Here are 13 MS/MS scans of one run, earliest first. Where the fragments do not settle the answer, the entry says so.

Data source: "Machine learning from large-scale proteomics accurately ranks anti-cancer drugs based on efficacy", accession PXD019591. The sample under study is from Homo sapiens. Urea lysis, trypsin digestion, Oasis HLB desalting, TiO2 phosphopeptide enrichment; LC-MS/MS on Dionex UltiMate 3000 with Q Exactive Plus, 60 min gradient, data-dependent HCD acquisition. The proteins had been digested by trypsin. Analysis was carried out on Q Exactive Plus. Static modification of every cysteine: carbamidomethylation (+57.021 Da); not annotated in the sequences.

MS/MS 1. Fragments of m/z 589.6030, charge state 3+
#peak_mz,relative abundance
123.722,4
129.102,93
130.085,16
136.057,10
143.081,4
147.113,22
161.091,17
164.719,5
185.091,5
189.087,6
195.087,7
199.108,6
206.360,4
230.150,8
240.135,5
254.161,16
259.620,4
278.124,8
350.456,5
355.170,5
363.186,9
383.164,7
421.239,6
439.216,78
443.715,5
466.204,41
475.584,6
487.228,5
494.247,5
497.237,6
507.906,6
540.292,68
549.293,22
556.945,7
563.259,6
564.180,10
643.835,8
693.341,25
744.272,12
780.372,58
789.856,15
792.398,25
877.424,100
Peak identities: 147.11 y1 | 363.19 y3 | 693.34 y7 | 780.37 y8 | 877.42 y9 | 439.22 y9^2 | 507.91 y14^3 | 789.86 y15^2 | 189.09 b2 | 383.16 b4 | 564.18 b5 | 129.10 y1-H2O | 130.09 y1-NH3 | 643.84 y13-H3PO4^2 | 466.20 b5-H3PO4 | 563.26 b6-H3PO4 | 744.27 b7-H2O | 792.40 b8-H3PO4 | 161.09 a2 | 355.17 a4 | 556.95 precursor-H3PO4^3 | 185.09 int PS | 195.09 int GH | 199.11 int PT | 230.15 int TK
Ranking:
1. STGHT(ph)PTKPSGSSVSEK | very strong, 99%
Formula: C69H116N21O31P
Species: Homo sapiens
Measured neutral mass: 1765.787 Da

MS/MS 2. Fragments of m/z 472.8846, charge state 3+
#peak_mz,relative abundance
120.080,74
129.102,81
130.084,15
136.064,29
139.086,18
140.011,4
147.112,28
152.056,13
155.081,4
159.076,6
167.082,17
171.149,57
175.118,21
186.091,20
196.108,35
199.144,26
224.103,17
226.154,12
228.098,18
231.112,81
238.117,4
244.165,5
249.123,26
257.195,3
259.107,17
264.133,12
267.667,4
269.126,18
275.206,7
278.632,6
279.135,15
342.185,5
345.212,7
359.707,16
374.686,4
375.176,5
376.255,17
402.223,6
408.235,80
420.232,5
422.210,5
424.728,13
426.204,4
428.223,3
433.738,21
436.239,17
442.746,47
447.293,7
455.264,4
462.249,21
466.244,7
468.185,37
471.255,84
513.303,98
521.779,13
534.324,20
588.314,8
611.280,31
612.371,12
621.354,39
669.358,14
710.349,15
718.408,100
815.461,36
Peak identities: 147.11 y1 | 275.21 y2 | 376.26 y3 | 447.29 y4 | 534.32 y5 | 267.67 y5^2 | 621.35 y6 | 718.41 y7 | 359.71 y7^2 | 815.46 y8 | 408.24 y8^2 | 129.10 y1-H2O | 130.08 y1-NH3 | 257.20 y2-H2O | 442.75 y9-H3PO4^2 | 471.26 y10-H3PO4^2 | 521.78 y11-H3PO4^2 | 259.11 b2-H2O | 249.12 a2 | 159.08 int TG | 120.08 immonium F
Ranking:
1. EFTGS(ph)PPSSATKK | very strong, 99%
Formula: C58H94N15O24P
Species: Homo sapiens
Measured neutral mass: 1415.632 Da

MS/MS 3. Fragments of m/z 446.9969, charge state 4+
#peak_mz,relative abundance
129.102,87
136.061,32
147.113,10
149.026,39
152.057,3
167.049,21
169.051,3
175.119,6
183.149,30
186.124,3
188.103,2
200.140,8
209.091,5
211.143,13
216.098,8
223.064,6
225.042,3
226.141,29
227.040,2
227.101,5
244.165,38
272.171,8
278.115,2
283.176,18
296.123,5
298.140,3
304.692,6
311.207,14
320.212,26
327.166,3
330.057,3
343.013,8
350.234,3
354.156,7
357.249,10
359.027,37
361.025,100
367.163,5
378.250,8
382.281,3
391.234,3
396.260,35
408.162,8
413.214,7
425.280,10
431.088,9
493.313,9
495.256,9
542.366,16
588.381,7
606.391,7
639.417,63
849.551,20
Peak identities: 147.11 y1 | 244.17 y2 | 357.25 y3 | 542.37 y5 | 639.42 y6 | 320.21 y6^2 | 849.55 y8 | 425.28 y8^2 | 350.23 y10^3 | 216.10 b2 | 129.10 y1-H2O | 327.17 b3-NH3 | 413.21 b4-H3PO4 | 188.10 a2 | 283.18 int PGK | 298.14 int PEA | 396.26 int LPGK | 493.31 int PLPGK
Ranking:
1. TNKS(ph)PEAKPLPGKLPK | very strong, 98%
Formula: C77H134N21O25P
Species: Homo sapiens
Measured neutral mass: 1783.958 Da

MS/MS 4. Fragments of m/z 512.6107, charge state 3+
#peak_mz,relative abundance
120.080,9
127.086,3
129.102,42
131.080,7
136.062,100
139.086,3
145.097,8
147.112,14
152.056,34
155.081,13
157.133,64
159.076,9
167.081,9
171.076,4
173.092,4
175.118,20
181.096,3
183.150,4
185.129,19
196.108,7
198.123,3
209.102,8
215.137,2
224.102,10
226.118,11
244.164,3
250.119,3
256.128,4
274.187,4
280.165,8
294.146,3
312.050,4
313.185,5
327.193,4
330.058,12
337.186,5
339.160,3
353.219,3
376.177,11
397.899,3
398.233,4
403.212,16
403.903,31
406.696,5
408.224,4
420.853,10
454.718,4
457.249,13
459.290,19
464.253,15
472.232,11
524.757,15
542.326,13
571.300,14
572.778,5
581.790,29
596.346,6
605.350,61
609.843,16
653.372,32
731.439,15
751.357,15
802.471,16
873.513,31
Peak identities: 147.11 y1 | 459.29 y4 | 731.44 y7 | 802.47 y8 | 873.51 y9 | 542.33 y11^2 | 185.13 b2 | 129.10 y1-H2O | 157.13 a2 | 313.19 int SKP | 353.22 int PLAA
Ranking:
1. AITS(ph)PLAAGSKPSKK | strong, 85%
2. AIT(ph)SPLAAGSKPSKK | very weak, 15%
Positional isomers that this scan does not fully resolve.
Formula: C64H115N18O23P
Species: Homo sapiens
Measured neutral mass: 1534.810 Da

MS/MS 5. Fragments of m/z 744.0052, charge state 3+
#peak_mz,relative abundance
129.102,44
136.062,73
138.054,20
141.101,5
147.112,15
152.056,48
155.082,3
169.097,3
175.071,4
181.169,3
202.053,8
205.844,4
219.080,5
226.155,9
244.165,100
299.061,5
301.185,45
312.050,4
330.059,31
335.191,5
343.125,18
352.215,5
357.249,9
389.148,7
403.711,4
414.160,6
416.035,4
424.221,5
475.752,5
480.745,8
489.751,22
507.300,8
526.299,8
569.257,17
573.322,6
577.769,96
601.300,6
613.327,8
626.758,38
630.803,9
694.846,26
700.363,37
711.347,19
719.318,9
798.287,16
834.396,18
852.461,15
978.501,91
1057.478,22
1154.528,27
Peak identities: 147.11 y1 | 244.17 y2 | 357.25 y3 | 573.32 y5 | 626.76 y11^2 | 507.30 b4 | 978.50 b8 | 489.75 b8^2 | 129.10 y1-H2O | 226.16 y2-H2O | 1057.48 y10-H3PO4 | 1154.53 y11-H3PO4 | 577.77 y11-H3PO4^2 | 480.75 b8-H2O^2 | 601.30 b11-H3PO4^2 | 711.35 precursor-H3PO4^3 | 155.08 int PG
Ranking:
1. IKQHLENDPGS(ph)NEDTDIPK | strong, 85%
Formula: C90H145N26O38P
Species: Homo sapiens
Measured neutral mass: 2228.994 Da

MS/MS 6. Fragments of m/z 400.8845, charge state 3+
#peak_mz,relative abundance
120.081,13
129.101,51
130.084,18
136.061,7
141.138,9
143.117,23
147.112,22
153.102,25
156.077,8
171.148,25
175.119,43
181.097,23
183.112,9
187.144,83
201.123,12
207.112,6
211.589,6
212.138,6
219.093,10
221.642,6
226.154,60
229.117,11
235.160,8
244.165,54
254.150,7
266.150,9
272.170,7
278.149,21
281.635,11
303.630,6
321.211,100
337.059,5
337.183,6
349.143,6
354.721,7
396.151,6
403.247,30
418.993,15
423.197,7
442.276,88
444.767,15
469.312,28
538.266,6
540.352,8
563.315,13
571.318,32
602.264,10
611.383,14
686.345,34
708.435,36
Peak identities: 147.11 y1 | 244.17 y2 | 469.31 y4 | 235.16 y4^2 | 540.35 y5 | 611.38 y6 | 708.44 y7 | 354.72 y7^2 | 403.25 y8^2 | 396.15 b3 | 129.10 y1-H2O | 130.08 y1-NH3 | 226.15 y2-H2O | 444.77 y9-H3PO4^2 | 563.32 b6-H3PO4 | 187.14 a2 | 266.15 int PPA | 337.18 int PPAA
Ranking:
1. TIT(ph)PPAAPKPK | strong, 95%
Formula: C52H90N13O17P
Species: Homo sapiens
Measured neutral mass: 1199.632 Da

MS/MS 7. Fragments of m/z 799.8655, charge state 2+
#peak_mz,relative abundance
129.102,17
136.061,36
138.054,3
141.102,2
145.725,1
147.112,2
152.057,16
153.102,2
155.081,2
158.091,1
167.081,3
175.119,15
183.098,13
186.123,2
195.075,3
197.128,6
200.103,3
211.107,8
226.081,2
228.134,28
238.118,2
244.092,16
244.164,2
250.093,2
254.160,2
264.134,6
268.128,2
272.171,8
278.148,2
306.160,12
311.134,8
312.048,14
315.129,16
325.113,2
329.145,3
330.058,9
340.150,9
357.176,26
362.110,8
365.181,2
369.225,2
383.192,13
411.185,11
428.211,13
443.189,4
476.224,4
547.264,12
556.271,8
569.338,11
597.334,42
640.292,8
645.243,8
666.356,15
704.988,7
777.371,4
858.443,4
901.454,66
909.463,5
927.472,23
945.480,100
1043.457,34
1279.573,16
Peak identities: 175.12 y1 | 306.16 y2 | 645.24 y5 | 1043.46 y9 | 228.13 b2 | 357.18 b3 | 428.21 b4 | 556.27 b5 | 158.09 y1-NH3 | 476.22 y4-H3PO4 | 547.26 y5-H3PO4 | 945.48 y9-H3PO4 | 211.11 b2-NH3 | 340.15 b3-NH3 | 411.19 b4-NH3 | 311.13 int EAQ-H2O | 315.13 int NEA | 329.15 int EAQ | 443.19 int NEAQ
Ranking:
1. LNEAQPSTIATS(ph)MR | moderate, 80%
2. LNEAQPSTIAT(ph)SMR | very weak, 20%
Positional isomers that this scan does not fully resolve.
Species: Homo sapiens
Measured neutral mass: 1597.716 Da

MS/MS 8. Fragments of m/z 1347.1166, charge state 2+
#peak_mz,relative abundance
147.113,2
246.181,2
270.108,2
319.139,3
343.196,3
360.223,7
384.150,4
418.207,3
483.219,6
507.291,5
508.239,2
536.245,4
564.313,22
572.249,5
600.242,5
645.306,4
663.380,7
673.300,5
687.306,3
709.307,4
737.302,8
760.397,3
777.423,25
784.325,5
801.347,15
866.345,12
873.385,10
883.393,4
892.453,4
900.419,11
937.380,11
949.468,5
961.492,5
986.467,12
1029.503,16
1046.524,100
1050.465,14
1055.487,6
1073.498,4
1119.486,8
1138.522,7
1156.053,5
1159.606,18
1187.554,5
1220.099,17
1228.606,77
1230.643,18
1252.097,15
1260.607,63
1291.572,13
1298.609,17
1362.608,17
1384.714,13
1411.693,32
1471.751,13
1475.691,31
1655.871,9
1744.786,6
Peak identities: 147.11 y1 | 246.18 y2 | 360.22 y4 | 507.29 y5 | 1050.47 b17^2 | 343.20 y4-NH3
Ranking:
1. LMYEHNLQRTACNM(ox)TYGSFGGVK | moderate, 70%
2. LM(ox)YEHNLQRTACNMTYGSFGGVK | very weak, 20%
Positional isomers that this scan does not fully resolve.
Species: Homo sapiens
Measured neutral mass: 2692.219 Da

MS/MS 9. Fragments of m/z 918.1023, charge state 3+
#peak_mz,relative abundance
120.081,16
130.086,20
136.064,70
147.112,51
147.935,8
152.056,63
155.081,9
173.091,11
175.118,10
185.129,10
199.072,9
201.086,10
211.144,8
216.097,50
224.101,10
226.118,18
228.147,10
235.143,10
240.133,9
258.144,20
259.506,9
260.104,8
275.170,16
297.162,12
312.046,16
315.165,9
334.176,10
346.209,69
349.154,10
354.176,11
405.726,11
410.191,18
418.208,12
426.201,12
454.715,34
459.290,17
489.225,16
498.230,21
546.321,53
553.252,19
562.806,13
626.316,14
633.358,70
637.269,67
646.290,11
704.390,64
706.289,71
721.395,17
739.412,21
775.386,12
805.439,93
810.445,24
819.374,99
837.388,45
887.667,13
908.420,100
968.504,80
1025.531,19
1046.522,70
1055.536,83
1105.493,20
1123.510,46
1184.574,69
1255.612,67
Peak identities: 147.11 y1 | 275.17 y2 | 346.21 y3 | 459.29 y4 | 546.32 y5 | 633.36 y6 | 704.39 y7 | 805.44 y8 | 968.50 y9 | 1055.54 y10 | 1184.57 y11 | 1255.61 y12 | 228.15 b2 | 637.27 b5 | 837.39 b7 | 908.42 b8 | 454.72 b8^2 | 498.23 b9^2 | 1123.51 b10 | 130.09 y1-NH3 | 258.14 y2-NH3 | 297.16 b3-H3PO4 | 626.32 b6-H3PO4 | 706.29 b6-H2O | 739.41 b7-H3PO4 | 819.37 b7-H2O | 410.19 b7-H2O^2 | 810.45 b8-H3PO4 | 405.73 b8-H3PO4^2 | 489.23 b9-H2O^2 | 1025.53 b10-H3PO4 | 1105.49 b10-H2O | 553.25 b10-H2O^2 | 562.81 b11-H3PO4^2 | 155.08 int TA-H2O | 173.09 int TA | 185.13 int IA | 201.09 int AE | 216.10 int SQ | 260.10 int GMA | 315.17 int SQV
Ranking:
1. RAS(ph)EISIASQVSGMAESYTASSIAQK | very strong, 99%
Formula: C111H187N32O45PS
Species: Homo sapiens
Measured neutral mass: 2751.285 Da

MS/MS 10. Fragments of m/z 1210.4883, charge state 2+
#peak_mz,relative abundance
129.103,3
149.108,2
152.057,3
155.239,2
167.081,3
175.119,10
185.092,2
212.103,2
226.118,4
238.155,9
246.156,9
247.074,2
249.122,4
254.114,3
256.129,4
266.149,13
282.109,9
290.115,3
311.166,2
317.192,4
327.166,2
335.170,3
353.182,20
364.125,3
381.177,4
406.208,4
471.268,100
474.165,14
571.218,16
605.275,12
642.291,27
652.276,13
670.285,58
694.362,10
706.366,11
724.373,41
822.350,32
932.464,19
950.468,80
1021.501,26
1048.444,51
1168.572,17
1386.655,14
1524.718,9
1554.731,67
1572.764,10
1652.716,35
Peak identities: 175.12 y1 | 246.16 y2 | 317.19 y3 | 471.27 y5 | 822.35 y8 | 1048.44 y10 | 1652.72 y16 | 290.12 b3 | 724.37 y8-H3PO4 | 950.47 y10-H3PO4 | 1021.50 y11-H3PO4 | 1168.57 y12-H3PO4 | 1386.66 y14-H3PO4 | 1554.73 y16-H3PO4 | 474.17 b5-H3PO4 | 571.22 b6-H3PO4 | 670.29 b7-H3PO4 | 167.08 int PS-H2O | 185.09 int PS | 226.12 int PGA | 247.07 int MD | 256.13 int PAS | 364.13 int S(ph)PV | 605.28 int PASMFA
Ranking:
1. SAMDS(ph)PVPASMFAPEPSS(ph)PGAAR | strong, 85%
2. SAMDS(ph)PVPASMFAPEPS(ph)SPGAAR | very weak, 10%
Positional isomers that this scan does not fully resolve.
Formula: C96H152N26O39P2S2
Species: Homo sapiens
Measured neutral mass: 2418.962 Da

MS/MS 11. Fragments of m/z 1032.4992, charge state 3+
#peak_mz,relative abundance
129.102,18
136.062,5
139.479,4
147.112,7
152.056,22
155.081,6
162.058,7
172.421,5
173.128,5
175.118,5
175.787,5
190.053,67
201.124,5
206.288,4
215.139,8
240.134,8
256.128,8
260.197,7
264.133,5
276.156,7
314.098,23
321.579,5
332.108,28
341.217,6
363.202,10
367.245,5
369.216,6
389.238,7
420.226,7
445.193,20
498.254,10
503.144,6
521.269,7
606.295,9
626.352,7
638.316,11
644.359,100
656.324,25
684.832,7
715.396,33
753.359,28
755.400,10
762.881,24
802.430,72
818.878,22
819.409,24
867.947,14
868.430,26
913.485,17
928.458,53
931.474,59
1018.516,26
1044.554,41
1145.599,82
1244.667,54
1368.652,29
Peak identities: 147.11 y1 | 276.16 y2 | 389.24 y3 | 644.36 y6 | 715.40 y7 | 802.43 y8 | 931.47 y9 | 1044.55 y10 | 1145.60 y11 | 1244.67 y12 | 332.11 b3 | 445.19 b4 | 129.10 y1-H2O | 626.35 y6-H2O | 314.10 b3-H2O | 656.32 b6-H3PO4 | 155.08 int GP | 173.13 int VT-CO | 201.12 int VT | 215.14 int TL | 256.13 int SAP | 498.25 int PSALE
Ranking:
1. DSELKT(ph)PPS(ph)VGPPSVTVVTLESAPSALEK | weak, 40%
2. DSELKT(ph)PPSVGPPS(ph)VTVVTLESAPSALEK | very weak, 15%
3. DSELKTPPS(ph)VGPPS(ph)VTVVTLESAPSALEK | very weak, 15%
4. DSELKT(ph)PPSVGPPSVT(ph)VVTLESAPSALEK | very weak, 10%
Positional isomers that this scan does not fully resolve.
Measured neutral mass: 3094.476 Da

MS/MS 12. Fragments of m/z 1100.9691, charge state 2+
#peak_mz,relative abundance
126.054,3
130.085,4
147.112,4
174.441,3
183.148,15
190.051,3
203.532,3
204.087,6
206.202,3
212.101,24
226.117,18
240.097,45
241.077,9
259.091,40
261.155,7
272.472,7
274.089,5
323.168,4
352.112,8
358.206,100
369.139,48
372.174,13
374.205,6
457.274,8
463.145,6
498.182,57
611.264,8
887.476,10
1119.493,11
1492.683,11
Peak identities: 147.11 y1 | 261.16 y2 | 358.21 y3 | 457.27 y4 | 240.10 b2 | 369.14 b3 | 498.18 b4 | 611.26 b5 | 130.09 y1-NH3 | 1119.49 y10-H3PO4 | 1492.68 y13-H3PO4 | 352.11 b3-NH3 | 212.10 a2 | 259.09 int EE | 372.17 int EEL | 374.21 int PIY
Ranking:
1. (pyro)-QQEELPIYSS(ph)DFEDVPNK | weak, 50%
2. (pyro)-QQEELPIYS(ph)SDFEDVPNK | weak, 50%
Positional isomers that this scan does not fully resolve.
Species: Homo sapiens
Measured neutral mass: 2199.924 Da

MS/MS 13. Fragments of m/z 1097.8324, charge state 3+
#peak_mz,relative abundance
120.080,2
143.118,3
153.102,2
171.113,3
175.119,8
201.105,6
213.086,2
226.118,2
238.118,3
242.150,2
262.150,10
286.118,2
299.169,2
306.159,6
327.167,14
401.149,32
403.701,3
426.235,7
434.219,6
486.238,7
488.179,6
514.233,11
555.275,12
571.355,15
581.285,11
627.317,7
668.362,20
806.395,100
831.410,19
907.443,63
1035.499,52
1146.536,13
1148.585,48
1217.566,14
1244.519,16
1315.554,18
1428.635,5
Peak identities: 175.12 y1 | 306.16 y2 | 434.22 y3 | 581.29 y4 | 806.40 y6 | 403.70 y6^2 | 907.44 y7 | 1035.50 y8 | 1148.59 y9 | 831.41 y14^2 | 171.11 b2 | 153.10 b2-H2O | 327.17 b4-H2O | 143.12 a2 | 226.12 int PQ | 242.15 int LQ | 401.15 int PMGD | 514.23 int PMGDI | 627.32 int PMGDIL | 120.08 immonium F
Ranking:
1. VASSSSGNNFLSGSPAS(ph)PMGDILQTPQFQMR | very weak, 30%
2. VASSSSGNNFLSGS(ph)PASPMGDILQTPQFQMR | very weak, 30%
3. VAS(ph)SSSGNNFLSGSPASPMGDILQTPQFQMR | very weak, 5%
4. VASS(ph)SSGNNFLSGSPASPMGDILQTPQFQMR | very weak, 5%
Positional isomers that this scan does not fully resolve.
Measured neutral mass: 3290.475 Da